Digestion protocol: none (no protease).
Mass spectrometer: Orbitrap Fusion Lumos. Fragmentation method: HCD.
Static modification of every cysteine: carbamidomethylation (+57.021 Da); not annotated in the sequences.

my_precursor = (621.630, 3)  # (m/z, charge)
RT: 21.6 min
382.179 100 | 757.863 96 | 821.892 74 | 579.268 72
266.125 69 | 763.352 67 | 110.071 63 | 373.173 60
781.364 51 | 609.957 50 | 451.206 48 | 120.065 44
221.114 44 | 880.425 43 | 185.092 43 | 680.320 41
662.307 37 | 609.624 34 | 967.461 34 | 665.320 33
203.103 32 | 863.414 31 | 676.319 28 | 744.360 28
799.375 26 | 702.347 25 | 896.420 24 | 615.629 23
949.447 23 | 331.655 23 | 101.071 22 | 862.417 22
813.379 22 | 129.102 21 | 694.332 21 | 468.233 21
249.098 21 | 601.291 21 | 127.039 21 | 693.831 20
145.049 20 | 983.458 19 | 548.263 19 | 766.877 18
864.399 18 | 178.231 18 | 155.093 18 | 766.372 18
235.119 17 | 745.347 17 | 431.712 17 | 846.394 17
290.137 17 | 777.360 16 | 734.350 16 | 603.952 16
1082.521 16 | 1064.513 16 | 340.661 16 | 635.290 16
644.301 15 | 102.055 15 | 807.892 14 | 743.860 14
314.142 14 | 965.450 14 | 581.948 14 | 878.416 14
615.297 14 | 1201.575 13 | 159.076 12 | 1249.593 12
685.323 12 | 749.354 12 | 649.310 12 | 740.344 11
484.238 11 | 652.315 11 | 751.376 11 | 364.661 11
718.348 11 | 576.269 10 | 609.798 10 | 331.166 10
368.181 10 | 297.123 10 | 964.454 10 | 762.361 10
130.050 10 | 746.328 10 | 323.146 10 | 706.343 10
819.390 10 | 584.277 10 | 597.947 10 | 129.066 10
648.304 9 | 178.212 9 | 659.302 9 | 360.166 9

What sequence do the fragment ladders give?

The neutral mass calculated from the precursor m/z 621.630 and charge 3+ is 1861.868 Da.

The y ions, taken from the C-terminus, build up from water plus a proton (19.018):
y1 120.065: +101.047 = T
y2 221.114: +101.049 = T
y ion 662.307: +441.193 = a gap of unknown composition
y ion 799.375: +137.068 = H
y ion 896.420: +97.045 = P
y ion 983.458: +87.038 = S
y ion 1082.521: +99.063 = V
From the last y ion up to MH+: 780.35 = a gap of unknown composition

In the b series, reading runs from the N-terminus and begins at a proton (1.007):
b2 266.125: +265.118 = a gap, perhaps H + Q
b3 323.146: +57.021 = G
b4 451.206: +128.060 = Q
b5 579.268: +128.062 = Q
b6 680.320: +101.052 = T
b7 781.364: +101.044 = T
b8 880.425: +99.061 = V
b9 967.461: +87.036 = S
b10 1064.513: +97.052 = P
b11 1201.575: +137.062 = H

Result: {265.118}GQQTTVSPH{441.193}TT, incomplete where a mass is shown.

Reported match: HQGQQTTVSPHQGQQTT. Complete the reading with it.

HQ weighs 265.117, for the gap of 265.118.
QGQQ weighs 441.197, for the gap of 441.193.
The peptide's calculated mass is 1861.867 Da.

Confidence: 99%
Explained peaks:
101.071 → imm. Q
102.055 → y1-H2O
110.071 → imm. H
120.065 → y1
185.092 → internal SP
203.103 → y2-H2O
221.114 → y2
235.119 → internal PH
249.098 → b2-NH3
266.125 → b2
290.137 → b5 2+
323.146 → b3
331.166 → y3-H2O
331.655 → b6-H2O 2+
340.661 → b6 2+
382.179 → b7-H2O 2+
431.712 → b8-H2O 2+
451.206 → b4
484.238 → b9 2+
548.263 → internal PHQGQ
579.268 → b5
601.291 → b11 2+
615.629 → precursor-H2O 3+
644.301 → y6-H2O
652.315 → a6
662.307 → y6
665.320 → b12 2+
676.319 → internal PHQGQQ
680.320 → b6
685.323 → b13-NH3 2+
693.831 → b13 2+
694.332 → b13 2+ isotope
749.354 → b14-NH3 2+
757.863 → b14 2+
762.361 → y14-NH3 2+
763.352 → b7-H2O
781.364 → b7
799.375 → y7
813.379 → b15-NH3 2+
821.892 → b15 2+
862.417 → b8-H2O
863.414 → y16 2+
878.416 → y8-H2O
880.425 → b8
896.420 → y8
949.447 → b9-H2O
965.450 → y9-H2O
967.461 → b9
983.458 → y9
1064.513 → b10
1082.521 → y10
1201.575 → b11